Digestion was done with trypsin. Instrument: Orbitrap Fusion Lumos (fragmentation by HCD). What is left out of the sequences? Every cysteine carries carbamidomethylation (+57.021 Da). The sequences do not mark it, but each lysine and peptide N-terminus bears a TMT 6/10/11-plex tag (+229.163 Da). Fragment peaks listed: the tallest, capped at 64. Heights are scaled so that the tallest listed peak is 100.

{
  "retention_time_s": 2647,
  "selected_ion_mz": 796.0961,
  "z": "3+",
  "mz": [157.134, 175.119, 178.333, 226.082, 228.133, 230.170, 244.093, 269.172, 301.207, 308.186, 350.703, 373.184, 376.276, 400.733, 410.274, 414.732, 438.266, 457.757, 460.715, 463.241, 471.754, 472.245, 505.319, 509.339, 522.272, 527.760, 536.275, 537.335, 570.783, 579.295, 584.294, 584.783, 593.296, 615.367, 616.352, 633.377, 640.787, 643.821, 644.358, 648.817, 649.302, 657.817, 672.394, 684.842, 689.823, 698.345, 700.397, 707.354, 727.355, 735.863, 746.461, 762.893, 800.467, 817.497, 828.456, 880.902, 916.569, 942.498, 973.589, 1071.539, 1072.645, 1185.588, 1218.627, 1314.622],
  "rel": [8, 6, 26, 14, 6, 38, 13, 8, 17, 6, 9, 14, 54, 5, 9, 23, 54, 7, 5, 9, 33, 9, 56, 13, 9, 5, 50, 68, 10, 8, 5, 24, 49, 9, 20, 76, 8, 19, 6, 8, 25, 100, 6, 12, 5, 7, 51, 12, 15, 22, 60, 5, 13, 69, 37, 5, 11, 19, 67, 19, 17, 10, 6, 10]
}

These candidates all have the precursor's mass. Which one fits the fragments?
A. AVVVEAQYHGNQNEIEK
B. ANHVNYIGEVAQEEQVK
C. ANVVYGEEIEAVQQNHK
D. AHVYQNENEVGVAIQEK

Answer: D

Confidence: firm, 99%
Peak labels:
internal NE-H2O	226.082
internal GVA	228.133
cleaved tag	230.170
internal NE	244.093
b3++	269.172
b1	301.207
y3-H2O++	308.186
b4++	350.703
y1	376.276
a2	410.274
b5++	414.732
b2	438.266
b6-NH3++	463.241
b6++	471.754
y2	505.319
a3	509.339
b7-NH3++	527.760
b7++	536.275
b3	537.335
b8-H2O++	584.294
b8-NH3++	584.783
b8++	593.296
y3-H2O	615.367
y3-NH3	616.352
y3	633.377
b9-H2O++	648.817
b9-NH3++	649.302
b9++	657.817
b10-H2O++	698.345
b4	700.397
b10++	707.354
b11-NH3++	727.355
b11++	735.863
y4	746.461
y5-NH3	800.467
y5	817.497
b5	828.456
y6	916.569
b6	942.498
y7	973.589
b7	1071.539
b8	1185.588
b9	1314.622